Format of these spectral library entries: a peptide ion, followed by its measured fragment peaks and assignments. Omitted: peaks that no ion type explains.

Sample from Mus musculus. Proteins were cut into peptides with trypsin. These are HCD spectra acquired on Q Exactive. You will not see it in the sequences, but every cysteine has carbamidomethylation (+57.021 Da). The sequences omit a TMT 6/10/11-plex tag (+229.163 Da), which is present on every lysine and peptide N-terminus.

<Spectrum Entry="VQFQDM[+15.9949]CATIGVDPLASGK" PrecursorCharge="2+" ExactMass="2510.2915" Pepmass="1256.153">
<Mz>120.081 211.144 230.170 301.244 329.239 376.276 429.303 433.297 457.298 520.329 576.373 591.367 604.365 732.422 783.492 801.503 847.451 916.531 1015.591 1072.624</Mz>
<abundance>6 2 100 19 30 32 4 20 33 28 8 20 7 9 4 69 26 8 6 7</abundance>
<annotation>"imm F" "int(PL)" "tag ion" "a1" "b1" "y1" "a2" "y2" "b2" "y3" "a3" "y4" "b3" "b4" "y6-H2O" "y6" "b5" "y7" "y8" "y9"</annotation>
</Spectrum>
Est. probability: 0.99